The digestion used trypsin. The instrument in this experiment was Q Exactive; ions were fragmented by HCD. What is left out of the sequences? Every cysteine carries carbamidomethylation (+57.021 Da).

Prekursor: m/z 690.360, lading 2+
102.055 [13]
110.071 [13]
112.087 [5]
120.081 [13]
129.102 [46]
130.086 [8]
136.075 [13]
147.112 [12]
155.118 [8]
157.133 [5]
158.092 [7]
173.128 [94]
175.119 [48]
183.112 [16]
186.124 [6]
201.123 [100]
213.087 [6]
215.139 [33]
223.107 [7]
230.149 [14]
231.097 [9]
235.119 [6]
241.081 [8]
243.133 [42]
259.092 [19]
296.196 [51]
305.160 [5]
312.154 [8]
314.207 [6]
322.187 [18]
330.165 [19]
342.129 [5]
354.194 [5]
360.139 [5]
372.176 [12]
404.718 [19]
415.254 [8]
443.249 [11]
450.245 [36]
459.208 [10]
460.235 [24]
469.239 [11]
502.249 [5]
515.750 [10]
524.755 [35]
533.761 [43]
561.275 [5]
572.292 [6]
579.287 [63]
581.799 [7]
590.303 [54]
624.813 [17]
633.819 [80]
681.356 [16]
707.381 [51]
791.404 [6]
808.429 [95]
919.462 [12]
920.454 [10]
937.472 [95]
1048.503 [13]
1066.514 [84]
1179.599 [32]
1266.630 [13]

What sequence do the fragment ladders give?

Given a precursor m/z of 690.360 and a charge of 2+, the neutral mass equals 1378.705 Da.

Series: y; read from: C-terminus; start: water plus a proton (19.018):
y1 175.119: +156.101 = R
y2 322.187: +147.068 = F
y3 450.245: +128.058 = Q
y4 579.287: +129.042 = E
y5 707.381: +128.094 = K
y6 808.429: +101.048 = T
y7 937.472: +129.043 = E
y8 1066.514: +129.042 = E
y9 1179.599: +113.085 = L/I
y10 1266.630: +87.031 = S
From the last y ion to the whole peptide (MH+): 113.08 = L/I

b ions read from the N-terminal end; the starting point is a proton (1.007):
b2 201.123: +200.116 = a mass that would fit L/I + S, or T + V
b3 314.207: +113.084 = L/I
b4 443.249: +129.042 = E
b5 572.292: +129.043 = E

LSLEETKEQFR is the matched peptide, and its calculated mass is 1378.709 Da. Caveat: nothing in these steps tells L from I.

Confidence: very strong
Peak labels: 175.119 y1, 322.187 y2, 450.245 y3, 579.287 y4, 707.381 y5, 354.194 y5(2+), 808.429 y6, 404.718 y6(2+), 937.472 y7, 469.239 y7(2+), 1066.514 y8, 533.761 y8(2+), 1179.599 y9, 590.303 y9(2+), 1266.630 y10, 633.819 y10(2+), 201.123 b2, 314.207 b3, 443.249 b4, 572.292 b5, 158.092 y1-NH3, 305.160 y2-NH3, 561.275 y4-H2O, 791.404 y6-NH3, 919.462 y7-H2O, 920.454 y7-NH3, 460.235 y7-H2O(2+), 1048.503 y8-H2O, 524.755 y8-H2O(2+), 624.813 y10-H2O(2+), 183.112 b2-H2O, 296.196 b3-H2O, 173.128 a2, 415.254 a4, 681.356 precursor-H2O(2+), 213.087 internal ET-H2O, 215.139 internal LE-CO, 230.149 internal TK, 231.097 internal ET, 241.081 internal EE-H2O, 243.133 internal LE, 259.092 internal EE, 312.154 internal SLE-H2O, 330.165 internal SLE, 342.129 internal EET-H2O, 360.139 internal EET, 372.176 internal LEE, 459.208 internal SLEE, 102.055 imm. E, 112.087 imm. R-NH3, 120.081 imm. F